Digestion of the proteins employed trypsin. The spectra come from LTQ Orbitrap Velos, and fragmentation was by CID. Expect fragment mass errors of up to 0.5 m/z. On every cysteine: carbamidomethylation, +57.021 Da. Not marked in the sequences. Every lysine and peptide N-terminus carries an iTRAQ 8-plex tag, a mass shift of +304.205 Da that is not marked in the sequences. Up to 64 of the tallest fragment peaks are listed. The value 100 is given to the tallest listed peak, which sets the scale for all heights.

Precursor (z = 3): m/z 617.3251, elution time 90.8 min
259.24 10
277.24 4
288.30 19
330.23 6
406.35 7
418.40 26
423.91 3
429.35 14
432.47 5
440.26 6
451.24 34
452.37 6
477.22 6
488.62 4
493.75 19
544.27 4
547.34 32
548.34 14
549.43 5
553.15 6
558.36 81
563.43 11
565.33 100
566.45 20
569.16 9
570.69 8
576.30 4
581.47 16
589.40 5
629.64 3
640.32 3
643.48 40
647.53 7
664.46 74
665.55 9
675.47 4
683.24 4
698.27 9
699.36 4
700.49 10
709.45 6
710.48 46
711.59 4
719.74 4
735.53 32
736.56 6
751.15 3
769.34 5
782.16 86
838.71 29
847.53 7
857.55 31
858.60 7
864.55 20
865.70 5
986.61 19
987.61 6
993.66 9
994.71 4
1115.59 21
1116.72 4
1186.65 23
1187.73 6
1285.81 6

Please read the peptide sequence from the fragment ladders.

A precursor at m/z 617.3251 with charge 3+ means a neutral mass of 1848.953 Da.

In the y series, reading runs from the C-terminus and begins at water plus a proton (19.018):
y2 288.30: +269.28 = possibly L/I + R (order not shown)
y3 451.24: +162.94 = Y
y4 565.33: +114.09 = N
y5 664.46: +99.13 = V
y6 735.53: +71.07 = A
y7 864.55: +129.02 = E
y8 993.66: +129.11 = E
MH+ exceeds the last y ion by 856.30, corresponding to an unresolved gap

b-ion ladder, read starting at the N-terminus, from a single proton (1.007):
b1 418.40: +417.39 = L/I with the terminal +304.21
b3 710.48: +292.08 = possibly E + Y (order not shown)
b4 857.55: +147.07 = F
b5 986.61: +129.06 = E
b6 1115.59: +128.98 = E
b7 1186.65: +71.06 = A
b8 1285.81: +99.16 = V

Together the steps give L{292.08}FEEAVNY{269.28}, with each open stretch written as its mass. L = Leu or Ile.

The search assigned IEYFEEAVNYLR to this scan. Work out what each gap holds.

Gap 292.08 -> EY (292.106)
Gap 269.28 -> LR (269.185)
Calculated mass 1848.956 Da; observed 1848.953 Da.

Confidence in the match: 0.99
Peak annotations:
- y2, 288.30
- b1, 418.40
- y7-H2O^2, 423.91
- b4^2, 429.35
- y3, 451.24
- y3 iso1, 452.37
- b5^2, 493.75
- b2 or y4-H2O, 547.34
- b6^2, 558.36
- y4, 565.33
- y4 iso1, 566.45
- b8^2, 643.48
- y5, 664.46
- y5 iso1, 665.55
- b9^2, 700.49
- b3, 710.48
- b3 iso1, 711.59
- y6, 735.53
- y6 iso1, 736.56
- b10^2, 782.16
- b11^2, 838.71
- y7-NH3, 847.53
- b4, 857.55
- b4 iso1, 858.60
- y7, 864.55
- y7 iso1, 865.70
- b5, 986.61
- b5 iso1, 987.61
- y8, 993.66
- y8 iso1, 994.71
- b6, 1115.59
- b6 iso1, 1116.72
- b7, 1186.65
- b7 iso1, 1187.73
- b8, 1285.81